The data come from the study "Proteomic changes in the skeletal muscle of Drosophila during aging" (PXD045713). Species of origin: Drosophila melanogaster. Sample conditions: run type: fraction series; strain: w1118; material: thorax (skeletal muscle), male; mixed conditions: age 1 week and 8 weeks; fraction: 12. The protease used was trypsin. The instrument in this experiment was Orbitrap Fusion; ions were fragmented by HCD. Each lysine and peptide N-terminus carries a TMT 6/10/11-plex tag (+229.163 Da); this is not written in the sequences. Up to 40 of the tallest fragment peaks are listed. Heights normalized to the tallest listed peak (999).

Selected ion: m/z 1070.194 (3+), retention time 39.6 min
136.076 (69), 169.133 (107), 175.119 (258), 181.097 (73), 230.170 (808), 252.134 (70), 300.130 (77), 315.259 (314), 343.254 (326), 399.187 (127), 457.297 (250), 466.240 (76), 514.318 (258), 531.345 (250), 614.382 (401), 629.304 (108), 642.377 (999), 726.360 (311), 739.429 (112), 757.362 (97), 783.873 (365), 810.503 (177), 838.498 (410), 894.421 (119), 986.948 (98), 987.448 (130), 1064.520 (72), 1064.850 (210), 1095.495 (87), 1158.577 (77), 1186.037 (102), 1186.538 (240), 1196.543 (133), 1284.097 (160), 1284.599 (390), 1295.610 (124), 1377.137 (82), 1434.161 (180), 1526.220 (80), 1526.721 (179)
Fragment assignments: y1 175.12; y3 466.24; y4 629.30; y5 757.36; y6 894.42; y8 1095.50; y9 1196.54; y10 1295.61; y11 2+ 726.36; y12 2+ 783.87; y15 2+ 986.95; y19 2+ 1186.04; y21 2+ 1284.10; b1 343.25; b2 457.30; b3 514.32; b4 642.38; b5 739.43; b6 838.50; a1 315.26; a4 614.38; a6 810.50; prec-NH3 3+ 1064.52; NGQ internal 300.13; PTAE internal 399.19; imm Y 136.08; cleaved tag 230.17; y15 2+ isotope 987.45; prec-NH3 3+ isotope 1064.85; y19 2+ isotope 1186.54; y21 2+ isotope 1284.60
First choice: INGQPVPTAEYQDDRVTSNHQYQYR
Match confidence: 0.99
Calculated mass: 3207.5536 Da | Intensity explained: 87% | Cleavages seen: 17 of 24 | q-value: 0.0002 | Species: Drosophila melanogaster | Neutral mass: 3207.560 Da | Stretches of unproven order: P7-E10, Y11-D13, S18-N19, Q23-Y24